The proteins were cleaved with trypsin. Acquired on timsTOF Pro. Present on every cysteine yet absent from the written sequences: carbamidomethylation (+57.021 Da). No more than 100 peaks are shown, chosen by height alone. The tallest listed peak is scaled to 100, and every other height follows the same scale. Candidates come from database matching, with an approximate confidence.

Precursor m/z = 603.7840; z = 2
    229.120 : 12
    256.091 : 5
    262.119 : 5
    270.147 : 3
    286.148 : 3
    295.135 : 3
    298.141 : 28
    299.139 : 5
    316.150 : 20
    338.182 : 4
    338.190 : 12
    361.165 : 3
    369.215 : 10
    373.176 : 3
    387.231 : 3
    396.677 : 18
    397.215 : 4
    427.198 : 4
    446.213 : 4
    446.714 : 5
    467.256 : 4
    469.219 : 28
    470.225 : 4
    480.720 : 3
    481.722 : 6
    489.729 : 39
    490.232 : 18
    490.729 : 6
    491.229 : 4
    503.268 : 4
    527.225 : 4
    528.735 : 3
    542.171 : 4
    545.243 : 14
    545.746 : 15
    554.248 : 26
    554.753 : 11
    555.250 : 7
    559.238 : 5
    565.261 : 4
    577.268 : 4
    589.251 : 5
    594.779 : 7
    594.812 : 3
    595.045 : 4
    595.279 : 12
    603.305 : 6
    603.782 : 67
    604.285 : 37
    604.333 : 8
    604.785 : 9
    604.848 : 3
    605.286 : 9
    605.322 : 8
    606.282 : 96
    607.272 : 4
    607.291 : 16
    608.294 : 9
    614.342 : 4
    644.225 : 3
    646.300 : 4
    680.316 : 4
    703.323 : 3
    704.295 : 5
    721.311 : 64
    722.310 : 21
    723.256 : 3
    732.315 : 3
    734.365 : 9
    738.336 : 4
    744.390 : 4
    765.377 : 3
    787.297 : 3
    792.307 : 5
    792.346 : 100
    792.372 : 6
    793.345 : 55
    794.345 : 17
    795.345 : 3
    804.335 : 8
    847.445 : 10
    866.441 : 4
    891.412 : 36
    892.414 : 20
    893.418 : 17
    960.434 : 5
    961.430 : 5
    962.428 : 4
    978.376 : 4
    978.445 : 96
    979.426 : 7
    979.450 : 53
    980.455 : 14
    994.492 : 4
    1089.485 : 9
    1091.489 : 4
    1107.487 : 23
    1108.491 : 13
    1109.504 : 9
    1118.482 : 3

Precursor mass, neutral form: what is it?
1205.553 Da; that is (m/z − 1.00728) times 2.

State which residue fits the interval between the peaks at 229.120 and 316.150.
Gap of 87.030 observed, consistent with residue mass 87.032 for serine (S).

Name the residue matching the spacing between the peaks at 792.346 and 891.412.
The gap equals 99.066 and corresponds to valine (V), which has a residue mass of 99.068.

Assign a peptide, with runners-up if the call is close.
VESVADHMYR
Match confidence: confident
Alternative assignments: none in contention

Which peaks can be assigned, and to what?
229.120 → b2
298.141 → b3-18
316.150 → b3
338.182 → y2
396.677 → y6^2
446.213 → y7^2
469.219 → y3
470.225 → y3+i
480.720 → y8-18^2
489.729 → y8^2
490.232 → y8^2+i
545.243 → y9-18^2
545.746 → y9-18^2+i
554.248 → y9^2
554.753 → y9^2+i
555.250 → y9^2+2i
589.251 → y4-17
594.779 → precursor-18^2
595.279 → precursor-17^2
603.782 → precursor^2
604.285 → precursor^2+i
604.785 → precursor^2+2i
605.286 → precursor^2+3i
606.282 → y4
607.291 → y4+i
608.294 → y4+2i
721.311 → y5
722.310 → y5+i
738.336 → b7
792.346 → y6
793.345 → y6+i
794.345 → y6+2i
795.345 → y6+3i
891.412 → y7
892.414 → y7+i
893.418 → y7+2i
960.434 → y8-18
961.430 → y8-17
962.428 → y8-17+i
978.445 → y8
979.450 → y8+i
980.455 → y8+2i
1089.485 → y9-18
1107.487 → y9
1108.491 → y9+i

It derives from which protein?
5'-deoxynucleotidase HDDC2 (EDS130_LOCUS43833, A0A815USV0, Adineta ricciae), residues 40 to 49; the same sequence is also encoded elsewhere (other genes: 15).